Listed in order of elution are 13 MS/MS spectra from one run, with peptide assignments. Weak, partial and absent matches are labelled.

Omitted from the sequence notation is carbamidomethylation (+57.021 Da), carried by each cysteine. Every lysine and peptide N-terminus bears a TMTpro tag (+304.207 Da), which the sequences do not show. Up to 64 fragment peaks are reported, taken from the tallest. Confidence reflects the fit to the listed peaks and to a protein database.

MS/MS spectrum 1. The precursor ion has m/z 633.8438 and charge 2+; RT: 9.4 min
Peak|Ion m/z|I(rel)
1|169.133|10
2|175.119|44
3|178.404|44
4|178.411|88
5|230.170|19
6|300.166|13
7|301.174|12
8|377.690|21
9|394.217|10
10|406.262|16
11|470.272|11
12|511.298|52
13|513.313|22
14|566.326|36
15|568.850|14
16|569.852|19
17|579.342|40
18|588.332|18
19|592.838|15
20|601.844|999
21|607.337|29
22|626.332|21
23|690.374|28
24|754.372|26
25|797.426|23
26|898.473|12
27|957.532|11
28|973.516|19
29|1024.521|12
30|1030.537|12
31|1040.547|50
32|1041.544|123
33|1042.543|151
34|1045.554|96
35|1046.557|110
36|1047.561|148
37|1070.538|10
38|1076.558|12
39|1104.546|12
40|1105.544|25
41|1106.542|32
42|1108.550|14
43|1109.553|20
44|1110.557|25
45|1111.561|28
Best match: TSNM(+15.99)PVAAR
ID confidence: moderate, 65%
Lower-ranked matches: something else (very low, 35%)
Peaks accounted for:
175.119 y1
513.313 y5
406.262 b1
607.337 b3
754.372 b4
300.166 y3-NH3
797.426 y8-CH4SO
690.374 b4-CH4SO
957.532 b7-CH4SO
579.342 a3
601.844 p-CH4SO^2

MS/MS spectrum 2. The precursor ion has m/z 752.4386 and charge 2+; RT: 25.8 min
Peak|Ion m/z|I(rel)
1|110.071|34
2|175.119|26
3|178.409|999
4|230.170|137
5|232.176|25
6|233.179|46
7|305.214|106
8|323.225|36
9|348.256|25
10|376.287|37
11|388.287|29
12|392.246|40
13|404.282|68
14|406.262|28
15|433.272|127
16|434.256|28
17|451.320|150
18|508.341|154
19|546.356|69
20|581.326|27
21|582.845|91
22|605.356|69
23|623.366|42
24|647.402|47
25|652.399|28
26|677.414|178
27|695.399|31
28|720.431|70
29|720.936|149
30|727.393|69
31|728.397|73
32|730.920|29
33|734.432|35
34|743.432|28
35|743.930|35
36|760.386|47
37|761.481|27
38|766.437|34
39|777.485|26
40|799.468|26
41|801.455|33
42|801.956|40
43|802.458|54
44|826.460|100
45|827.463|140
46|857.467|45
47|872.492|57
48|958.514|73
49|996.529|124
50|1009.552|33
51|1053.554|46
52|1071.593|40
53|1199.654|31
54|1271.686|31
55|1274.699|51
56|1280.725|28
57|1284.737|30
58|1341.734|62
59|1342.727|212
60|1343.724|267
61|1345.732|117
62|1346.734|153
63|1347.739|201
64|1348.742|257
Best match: QITSFDGK
ID confidence: very high, 99%
Lower-ranked matches: none in contention
PTMs: only the fixed ones | Protein: DCC-interacting protein 13-alpha (APPL1, Q9UKG1) | Peptide ends: one end was not made by the enzyme
Peaks accounted for:
451.320 y1
508.341 y2
623.366 y3
857.467 y5
958.514 y6
1071.593 y7
433.272 b1
546.356 b2
647.402 b3
734.432 b4
996.529 b6
1053.554 b7
605.356 y3-H2O
743.432 p-H2O^2
305.214 whole tag
743.930 p-H2O^2 isotope

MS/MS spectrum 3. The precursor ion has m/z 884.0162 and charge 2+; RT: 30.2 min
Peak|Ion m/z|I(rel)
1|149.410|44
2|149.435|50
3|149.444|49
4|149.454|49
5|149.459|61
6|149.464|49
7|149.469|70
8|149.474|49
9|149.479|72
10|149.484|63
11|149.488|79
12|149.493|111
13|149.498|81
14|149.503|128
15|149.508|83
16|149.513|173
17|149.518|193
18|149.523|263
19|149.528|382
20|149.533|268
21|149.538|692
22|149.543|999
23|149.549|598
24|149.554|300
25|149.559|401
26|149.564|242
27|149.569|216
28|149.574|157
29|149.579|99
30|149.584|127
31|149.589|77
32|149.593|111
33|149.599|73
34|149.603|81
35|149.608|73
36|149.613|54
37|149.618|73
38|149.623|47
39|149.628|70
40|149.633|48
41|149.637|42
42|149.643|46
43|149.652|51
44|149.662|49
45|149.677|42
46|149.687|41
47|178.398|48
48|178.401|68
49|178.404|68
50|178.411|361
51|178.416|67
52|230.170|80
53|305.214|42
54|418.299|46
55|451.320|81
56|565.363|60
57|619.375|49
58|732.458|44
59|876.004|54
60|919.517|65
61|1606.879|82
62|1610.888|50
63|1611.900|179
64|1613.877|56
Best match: SQVLANGLDNK
ID confidence: very low, 35%
Lower-ranked matches: something else (moderate, 65%)
Peaks accounted for:
451.320 y1
565.363 y2
619.375 b3
732.458 b4
305.214 whole tag

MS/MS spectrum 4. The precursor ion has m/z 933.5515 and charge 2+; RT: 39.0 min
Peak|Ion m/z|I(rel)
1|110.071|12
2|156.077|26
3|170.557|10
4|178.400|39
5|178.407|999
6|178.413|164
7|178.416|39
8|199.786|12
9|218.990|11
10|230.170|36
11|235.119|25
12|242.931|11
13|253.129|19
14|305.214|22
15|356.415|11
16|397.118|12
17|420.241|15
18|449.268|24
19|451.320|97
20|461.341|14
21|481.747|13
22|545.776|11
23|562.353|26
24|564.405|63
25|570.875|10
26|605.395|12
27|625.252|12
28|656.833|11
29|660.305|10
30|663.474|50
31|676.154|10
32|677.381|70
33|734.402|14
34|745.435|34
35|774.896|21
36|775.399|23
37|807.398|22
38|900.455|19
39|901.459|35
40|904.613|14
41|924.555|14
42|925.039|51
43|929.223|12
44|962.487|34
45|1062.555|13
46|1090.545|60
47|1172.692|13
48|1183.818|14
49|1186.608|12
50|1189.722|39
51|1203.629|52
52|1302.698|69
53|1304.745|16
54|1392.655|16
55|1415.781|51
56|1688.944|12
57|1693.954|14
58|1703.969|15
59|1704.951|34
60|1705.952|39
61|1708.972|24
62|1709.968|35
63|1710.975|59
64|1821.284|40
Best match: GSIDGNNQLVIK
ID confidence: very high, 99%
Lower-ranked matches: none in contention
PTMs: only the fixed ones | Protein: Eukaryotic translation initiation factor 2 subunit 2 (EIF2S2, P20042) | Peptide ends: one end was not made by the enzyme
Peaks accounted for:
451.320 y1
564.405 y2
663.474 y3
904.613 y5
1189.722 y8
1304.745 y9
449.268 b2
562.353 b3
677.381 b4
734.402 b5
962.487 b7
1090.545 b8
1203.629 b9
1302.698 b10
1415.781 b11
1172.692 y8-NH3
1186.608 b9-NH3
1062.555 a8
925.039 p-NH3^2
305.214 whole tag

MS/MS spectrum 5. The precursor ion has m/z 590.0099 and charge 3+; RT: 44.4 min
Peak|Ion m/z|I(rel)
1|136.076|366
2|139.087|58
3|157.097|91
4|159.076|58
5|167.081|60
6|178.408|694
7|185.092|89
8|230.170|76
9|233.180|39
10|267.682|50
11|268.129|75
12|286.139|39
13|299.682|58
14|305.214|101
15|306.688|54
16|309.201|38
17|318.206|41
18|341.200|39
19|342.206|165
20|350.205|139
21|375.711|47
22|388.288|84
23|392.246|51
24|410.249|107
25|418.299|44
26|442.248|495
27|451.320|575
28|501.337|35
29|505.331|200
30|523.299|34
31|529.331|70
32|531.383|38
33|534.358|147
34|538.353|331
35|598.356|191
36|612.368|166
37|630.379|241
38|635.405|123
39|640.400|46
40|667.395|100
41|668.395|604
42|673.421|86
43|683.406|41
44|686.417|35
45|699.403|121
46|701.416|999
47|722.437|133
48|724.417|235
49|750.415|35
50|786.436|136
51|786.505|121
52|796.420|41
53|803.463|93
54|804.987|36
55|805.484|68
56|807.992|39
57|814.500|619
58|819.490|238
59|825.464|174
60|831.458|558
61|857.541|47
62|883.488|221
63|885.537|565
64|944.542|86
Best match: E(-18.01)ITALAPSTM(+15.99)K
ID confidence: moderate, 75%
Lower-ranked matches: EIT(-18.01)ALAPSTM(+15.99)K (very low, 10%); something else (very low, 15%)
Peaks accounted for (best match):
451.320 y1
598.356 y2
299.682 y2^2
699.403 y3
350.205 y3^2
786.436 y4
883.488 y5
442.248 y5^2
529.331 b2
630.379 b3
701.416 b4
814.500 b5
885.537 b6
534.358 y2-CH4SO
267.682 y2-CH4SO^2
635.405 y3-CH4SO
318.206 y3-CH4SO^2
341.200 y3-H2O^2
722.437 y4-CH4SO
819.490 y5-CH4SO
410.249 y5-CH4SO^2
612.368 b3-H2O
683.406 b4-H2O
501.337 a2
673.421 a4
786.505 a5
857.541 a6
157.097 internal-PS-CO
167.081 internal-PS-H2O
185.092 internal-PS
268.129 internal-PST-H2O
286.139 internal-PST
305.214 whole tag

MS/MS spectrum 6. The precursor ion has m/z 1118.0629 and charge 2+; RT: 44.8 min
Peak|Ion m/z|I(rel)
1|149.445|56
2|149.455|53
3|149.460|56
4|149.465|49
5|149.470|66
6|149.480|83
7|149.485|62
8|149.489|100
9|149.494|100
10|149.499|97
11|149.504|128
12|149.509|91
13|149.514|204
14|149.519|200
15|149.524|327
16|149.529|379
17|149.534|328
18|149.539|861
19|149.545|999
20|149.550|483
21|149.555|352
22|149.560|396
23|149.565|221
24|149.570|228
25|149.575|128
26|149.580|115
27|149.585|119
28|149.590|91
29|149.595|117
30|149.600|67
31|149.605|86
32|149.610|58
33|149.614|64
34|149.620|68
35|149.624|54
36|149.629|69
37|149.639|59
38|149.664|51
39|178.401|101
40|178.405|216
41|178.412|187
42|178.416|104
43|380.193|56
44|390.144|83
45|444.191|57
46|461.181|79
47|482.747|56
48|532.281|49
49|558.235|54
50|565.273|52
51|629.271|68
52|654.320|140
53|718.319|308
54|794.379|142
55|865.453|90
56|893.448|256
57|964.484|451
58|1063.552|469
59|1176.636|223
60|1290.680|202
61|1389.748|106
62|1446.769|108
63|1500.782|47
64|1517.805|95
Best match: TNCNVAVINVGAPAAGM(+15.99)NAA
ID confidence: high, 90%
Lower-ranked matches: none in contention
PTMs: oxidation on M17 | Protein: ATP-dependent 6-phosphofructokinase, platelet type (PFKP, Q01813) | Peptide ends: one end was not made by the enzyme
Peaks accounted for:
718.319 y8
794.379 b4
893.448 b5
964.484 b6
1063.552 b7
1176.636 b8
1290.680 b9
1389.748 b10
1446.769 b11
1517.805 b12
654.320 y8-CH4SO
1500.782 b12-NH3
865.453 a5
390.144 internal-AGM(+15.99)N
444.191 internal-PAAGM(+15.99)
558.235 internal-PAAGM(+15.99)N

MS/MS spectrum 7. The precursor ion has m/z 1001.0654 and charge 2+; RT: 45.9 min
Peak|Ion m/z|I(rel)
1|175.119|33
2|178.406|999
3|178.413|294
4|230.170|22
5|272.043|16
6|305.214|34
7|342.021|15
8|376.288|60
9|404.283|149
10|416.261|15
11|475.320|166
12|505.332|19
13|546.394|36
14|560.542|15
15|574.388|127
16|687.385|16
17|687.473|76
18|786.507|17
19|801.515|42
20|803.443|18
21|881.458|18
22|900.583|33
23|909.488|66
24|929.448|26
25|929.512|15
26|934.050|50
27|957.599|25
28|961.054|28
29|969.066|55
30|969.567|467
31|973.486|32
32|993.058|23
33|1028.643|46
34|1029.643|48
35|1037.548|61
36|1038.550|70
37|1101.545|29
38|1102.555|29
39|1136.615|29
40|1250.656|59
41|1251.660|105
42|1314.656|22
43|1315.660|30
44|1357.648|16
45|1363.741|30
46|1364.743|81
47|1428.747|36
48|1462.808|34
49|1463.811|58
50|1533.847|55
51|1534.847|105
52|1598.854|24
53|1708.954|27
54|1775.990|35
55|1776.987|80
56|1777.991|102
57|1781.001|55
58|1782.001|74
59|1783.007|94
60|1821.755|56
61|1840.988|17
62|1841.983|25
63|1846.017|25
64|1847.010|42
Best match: VAVINVGAPAAGM(+15.99)NAAVR
ID confidence: very high, 98%
Lower-ranked matches: none in contention
PTMs: oxidation on M13 | Protein: ATP-dependent 6-phosphofructokinase, platelet type (PFKP, Q01813) | Peptide ends: one end was not made by the enzyme
Peaks accounted for:
175.119 y1
416.261 y4
973.486 y10
1101.545 y12
1314.656 y14
404.283 b1
475.320 b2
574.388 b3
687.473 b4
801.515 b5
900.583 b6
957.599 b7
1028.643 b8
909.488 y10-CH4SO
1037.548 y12-CH4SO
1136.615 y13-CH4SO
1250.656 y14-CH4SO
1363.741 y15-CH4SO
1462.808 y16-CH4SO
1533.847 y17-CH4SO
376.288 a1
546.394 a3
969.066 p-CH4SO^2
305.214 whole tag
1029.643 b8 isotope
1038.550 y12-CH4SO isotope
1102.555 y12 isotope
1315.660 y14 isotope
1463.811 y16-CH4SO isotope

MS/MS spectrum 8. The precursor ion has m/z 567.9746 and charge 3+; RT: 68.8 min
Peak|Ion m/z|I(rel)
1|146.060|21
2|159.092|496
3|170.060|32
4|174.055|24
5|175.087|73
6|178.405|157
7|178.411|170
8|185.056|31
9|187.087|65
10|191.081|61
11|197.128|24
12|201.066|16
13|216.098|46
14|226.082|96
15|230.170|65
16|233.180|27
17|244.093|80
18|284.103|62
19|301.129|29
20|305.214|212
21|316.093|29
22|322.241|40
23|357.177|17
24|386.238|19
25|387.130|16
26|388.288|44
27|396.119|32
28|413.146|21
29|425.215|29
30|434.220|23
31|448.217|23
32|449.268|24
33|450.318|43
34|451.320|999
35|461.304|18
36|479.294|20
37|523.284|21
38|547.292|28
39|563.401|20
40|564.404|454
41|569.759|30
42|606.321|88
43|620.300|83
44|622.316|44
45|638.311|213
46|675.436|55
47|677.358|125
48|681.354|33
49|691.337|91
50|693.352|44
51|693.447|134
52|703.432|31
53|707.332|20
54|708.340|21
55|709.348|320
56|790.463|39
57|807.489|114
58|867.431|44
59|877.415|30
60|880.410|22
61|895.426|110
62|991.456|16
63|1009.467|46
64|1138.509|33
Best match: W(+31.99)DAWNELK
ID confidence: high, 90%
Lower-ranked matches: none in contention
PTMs: dioxidation on W1 | Protein: Acyl-CoA-binding protein (DBI, P07108)
Peaks accounted for:
451.320 y1
564.404 y2
693.447 y3
807.489 y4
523.284 b1
638.311 b2
709.348 b3
895.426 b4
1009.467 b5
1138.509 b6
675.436 y3-H2O
790.463 y4-NH3
620.300 b2-H2O
691.337 b3-H2O
877.415 b4-H2O
991.456 b5-H2O
681.354 a3
867.431 a4
216.098 internal-NE-CO
226.082 internal-NE-H2O
244.093 internal-NE
301.129 internal-WN
357.177 internal-NEL
159.092 immonium W
305.214 whole tag

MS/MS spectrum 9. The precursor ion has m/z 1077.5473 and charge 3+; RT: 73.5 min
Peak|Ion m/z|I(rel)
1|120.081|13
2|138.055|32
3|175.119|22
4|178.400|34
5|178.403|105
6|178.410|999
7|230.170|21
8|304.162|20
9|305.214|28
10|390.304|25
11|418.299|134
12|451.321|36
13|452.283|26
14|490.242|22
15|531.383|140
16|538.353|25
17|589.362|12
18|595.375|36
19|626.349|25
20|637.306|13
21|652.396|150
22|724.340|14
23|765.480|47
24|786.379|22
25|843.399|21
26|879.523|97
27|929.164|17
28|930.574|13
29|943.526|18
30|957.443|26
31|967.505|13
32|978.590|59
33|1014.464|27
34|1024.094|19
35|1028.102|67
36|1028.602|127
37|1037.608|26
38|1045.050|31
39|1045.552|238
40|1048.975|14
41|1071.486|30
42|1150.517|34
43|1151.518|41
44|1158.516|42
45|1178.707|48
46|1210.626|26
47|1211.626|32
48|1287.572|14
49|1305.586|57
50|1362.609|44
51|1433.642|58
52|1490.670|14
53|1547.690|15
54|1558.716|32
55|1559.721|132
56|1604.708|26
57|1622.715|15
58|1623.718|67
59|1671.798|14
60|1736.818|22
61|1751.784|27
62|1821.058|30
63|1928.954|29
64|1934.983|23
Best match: FSSCGGGGGSFGAGGGFGSRSLVNLGGSK picked at isotope +1
ID confidence: very high, 99%
Lower-ranked matches: none in contention
PTMs: only the fixed ones | Protein: Keratin, type II cytoskeletal 1 (KRT1, P04264)
Peaks accounted for:
451.321 y1
538.353 y2
595.375 y3
652.396 y4
765.480 y5
879.523 y6
978.590 y7
1178.707 y9
452.283 b1
626.349 b3
786.379 b4
843.399 b5
957.443 b7
1014.464 b8
1071.486 b9
1158.516 b10
1305.586 b11
1362.609 b12
1433.642 b13
1490.670 b14
1547.690 b15
1604.708 b16
1751.784 b17
1287.572 b11-H2O
120.081 immonium F
305.214 whole tag

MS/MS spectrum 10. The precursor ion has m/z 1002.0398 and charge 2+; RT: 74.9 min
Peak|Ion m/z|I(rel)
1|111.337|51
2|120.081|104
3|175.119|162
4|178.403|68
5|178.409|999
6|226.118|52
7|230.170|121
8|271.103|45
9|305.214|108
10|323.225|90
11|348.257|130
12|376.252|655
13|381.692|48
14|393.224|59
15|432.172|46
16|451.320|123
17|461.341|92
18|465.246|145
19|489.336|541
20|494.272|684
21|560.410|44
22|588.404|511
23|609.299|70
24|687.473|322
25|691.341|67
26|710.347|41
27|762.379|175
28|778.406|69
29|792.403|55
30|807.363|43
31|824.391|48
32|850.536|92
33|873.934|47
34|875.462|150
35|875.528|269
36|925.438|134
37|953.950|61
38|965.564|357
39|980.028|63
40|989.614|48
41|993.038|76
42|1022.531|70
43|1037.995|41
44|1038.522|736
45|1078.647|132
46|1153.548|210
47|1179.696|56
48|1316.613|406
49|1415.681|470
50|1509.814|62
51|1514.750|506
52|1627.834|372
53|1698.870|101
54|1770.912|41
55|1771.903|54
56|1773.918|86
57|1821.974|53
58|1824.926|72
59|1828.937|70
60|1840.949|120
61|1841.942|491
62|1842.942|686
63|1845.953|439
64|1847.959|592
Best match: AIVVYDITNTDTFAR
ID confidence: very high, 99%
Lower-ranked matches: none in contention
PTMs: only the fixed ones | Protein: Ras-related protein Rab-5C (RAB5C, P51148) | Peptide ends: one end was not made by the enzyme
Peaks accounted for:
175.119 y1
393.224 y3
494.272 y4
609.299 y5
710.347 y6
824.391 y7
925.438 y8
1038.522 y9
1153.548 y10
1316.613 y11
1415.681 y12
1514.750 y13
1627.834 y14
376.252 b1
489.336 b2
588.404 b3
687.473 b4
850.536 b5
965.564 b6
1078.647 b7
1179.696 b8
1509.814 b11
807.363 y7-NH3
348.257 a1
461.341 a2
560.410 a3
993.038 p-H2O^2
432.172 internal-TNTD
120.081 immonium F
305.214 whole tag

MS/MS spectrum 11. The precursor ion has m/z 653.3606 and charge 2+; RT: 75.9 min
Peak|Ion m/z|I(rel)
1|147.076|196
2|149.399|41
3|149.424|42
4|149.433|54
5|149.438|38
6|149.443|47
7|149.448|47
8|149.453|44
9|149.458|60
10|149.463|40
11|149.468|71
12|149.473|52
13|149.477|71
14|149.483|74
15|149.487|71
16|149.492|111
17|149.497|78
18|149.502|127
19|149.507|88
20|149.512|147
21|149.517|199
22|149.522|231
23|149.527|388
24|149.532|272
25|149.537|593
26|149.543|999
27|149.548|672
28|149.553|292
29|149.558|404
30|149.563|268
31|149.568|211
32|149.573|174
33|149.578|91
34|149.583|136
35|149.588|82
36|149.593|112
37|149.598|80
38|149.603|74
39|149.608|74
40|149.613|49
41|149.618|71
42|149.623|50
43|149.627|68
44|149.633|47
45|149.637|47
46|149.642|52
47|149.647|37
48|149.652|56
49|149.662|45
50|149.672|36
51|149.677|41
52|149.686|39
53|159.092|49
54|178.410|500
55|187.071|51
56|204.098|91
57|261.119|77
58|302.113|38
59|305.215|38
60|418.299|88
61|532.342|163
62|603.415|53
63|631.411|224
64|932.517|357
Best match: LNVWDIGGQ
ID confidence: moderate, 80%
Lower-ranked matches: something else (very low, 20%)
Peaks accounted for:
147.076 y1
204.098 y2
261.119 y3
418.299 b1
532.342 b2
631.411 b3
932.517 b5
187.071 y2-NH3
603.415 a3
159.092 immonium W
305.215 whole tag

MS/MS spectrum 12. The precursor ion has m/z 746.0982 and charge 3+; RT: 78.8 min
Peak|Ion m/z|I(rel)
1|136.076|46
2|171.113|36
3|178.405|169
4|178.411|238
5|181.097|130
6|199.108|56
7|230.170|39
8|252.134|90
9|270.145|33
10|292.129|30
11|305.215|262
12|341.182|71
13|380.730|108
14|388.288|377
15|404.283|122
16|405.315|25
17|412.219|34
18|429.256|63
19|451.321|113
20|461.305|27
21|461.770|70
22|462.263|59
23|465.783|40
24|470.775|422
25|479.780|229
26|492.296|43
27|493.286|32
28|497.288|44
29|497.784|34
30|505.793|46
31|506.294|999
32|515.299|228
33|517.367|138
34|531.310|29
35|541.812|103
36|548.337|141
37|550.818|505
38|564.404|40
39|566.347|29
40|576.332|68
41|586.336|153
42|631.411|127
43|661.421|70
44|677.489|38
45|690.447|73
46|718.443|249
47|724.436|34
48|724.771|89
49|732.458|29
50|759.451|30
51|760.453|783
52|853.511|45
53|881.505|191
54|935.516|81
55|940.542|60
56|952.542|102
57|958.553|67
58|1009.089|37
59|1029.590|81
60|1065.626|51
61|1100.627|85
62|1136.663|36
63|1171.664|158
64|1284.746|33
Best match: VINEPTAAALAYGLD(-18.01)K
ID confidence: high, 90%
Lower-ranked matches: none in contention
PTMs: dehydration on D15 | Protein: Stress-70 protein, mitochondrial (HSPA9, P38646)
Peaks accounted for:
451.321 y1
548.337 y2
661.421 y3
718.443 y4
881.505 y5
952.542 y6
1065.626 y7
1136.663 y8
404.283 b1
517.367 b2
631.411 b3
760.453 b4
958.553 b6
1029.590 b7
1100.627 b8
1171.664 b9
1284.746 b10
531.310 y2-NH3
935.516 y6-NH3
940.542 b6-H2O
732.458 a4
252.134 internal-PTA-H2O
270.145 internal-PTA
292.129 internal-AYG
341.182 internal-PTAA
412.219 internal-PTAAA
136.076 immonium Y
305.215 whole tag

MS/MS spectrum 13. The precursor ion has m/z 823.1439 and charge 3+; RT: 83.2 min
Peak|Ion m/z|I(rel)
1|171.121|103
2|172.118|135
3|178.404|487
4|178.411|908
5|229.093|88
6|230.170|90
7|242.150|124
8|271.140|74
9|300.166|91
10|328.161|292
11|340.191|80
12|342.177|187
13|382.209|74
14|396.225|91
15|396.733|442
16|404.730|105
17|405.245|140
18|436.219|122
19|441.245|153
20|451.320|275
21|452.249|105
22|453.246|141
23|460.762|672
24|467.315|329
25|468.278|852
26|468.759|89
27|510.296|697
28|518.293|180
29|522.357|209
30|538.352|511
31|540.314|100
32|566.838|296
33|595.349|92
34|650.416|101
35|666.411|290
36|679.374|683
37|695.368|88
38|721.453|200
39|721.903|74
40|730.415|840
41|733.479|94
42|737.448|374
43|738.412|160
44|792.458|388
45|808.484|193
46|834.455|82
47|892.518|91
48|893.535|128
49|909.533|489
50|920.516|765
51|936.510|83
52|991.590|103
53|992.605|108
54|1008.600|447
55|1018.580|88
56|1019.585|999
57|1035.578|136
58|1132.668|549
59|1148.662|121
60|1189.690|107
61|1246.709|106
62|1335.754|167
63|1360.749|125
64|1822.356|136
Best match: unassigned

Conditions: In terms of species, the sample is from Homo sapiens. Experimental condition: strain: HCT116; material: cell lysate; extract: soluble fraction after 48-58 °C heat gradient; multiplexed treatments: water control, O-acetyl-ADP-ribose, ADP-ribose, nicotinamide, NAD, AMP (1 mM each). Digestion: trypsin. Instrument and fragmentation method: Orbitrap Fusion Lumos, HCD.